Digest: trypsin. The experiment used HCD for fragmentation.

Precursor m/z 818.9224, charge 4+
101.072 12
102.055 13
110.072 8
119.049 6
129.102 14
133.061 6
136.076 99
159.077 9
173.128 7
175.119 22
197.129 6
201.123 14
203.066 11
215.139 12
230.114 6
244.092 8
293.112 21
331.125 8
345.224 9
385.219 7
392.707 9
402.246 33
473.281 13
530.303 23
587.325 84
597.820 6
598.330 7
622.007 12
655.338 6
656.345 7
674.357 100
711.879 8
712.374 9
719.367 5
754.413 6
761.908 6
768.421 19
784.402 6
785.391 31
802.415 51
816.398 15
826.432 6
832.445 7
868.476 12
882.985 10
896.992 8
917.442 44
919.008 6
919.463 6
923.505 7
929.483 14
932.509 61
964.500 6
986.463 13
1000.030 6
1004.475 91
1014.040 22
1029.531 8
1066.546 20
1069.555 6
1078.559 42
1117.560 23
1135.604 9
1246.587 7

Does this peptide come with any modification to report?
Yes; carbamidomethylation on C2.

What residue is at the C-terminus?
Arginine, i.e. R.

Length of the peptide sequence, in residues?
Length: 30 residues.

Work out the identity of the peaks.
y1 175.119
y3 345.224
y4 402.246
y5 473.281
y6 530.303
y7 587.325
y8 674.357
y9 802.415
y10 917.442
y11 1004.475
y12 1117.560
b6 816.398
b7 929.483
b8 1066.546
b9(2+) 597.820
b10(2+) 655.338
b11(2+) 711.879
b12(2+) 768.421
b14(2+) 868.476
b15(2+) 896.992
b15(3+) 598.330
b16(2+) 932.509
b16(3+) 622.007
b17(2+) 1014.040
b18(2+) 1078.559
y4-NH3 385.219
y8-H2O 656.345
y9-H2O 784.402
y9-NH3 785.391
y9-H2O(2+) 392.707
y11-H2O 986.463
b16-H2O(2+) 923.505
b18-H2O(2+) 1069.555
internal-TG 159.077
internal-VT-CO 173.128
internal-VT 201.123
internal-SD 203.066
internal-TGA 230.114
internal-DQ 244.092
internal-YE 293.112
internal-SDQ 331.125
imm. Q 101.072
imm. E 102.055
imm. H 110.072
imm. Y 136.076
b11(2+) isotope 712.374

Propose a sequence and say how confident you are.
KC[Carbamidomethyl]LREEIHKDLLVTGAYEISDQSGGAGGLR
Reliability: very high, 99%
Next best: none close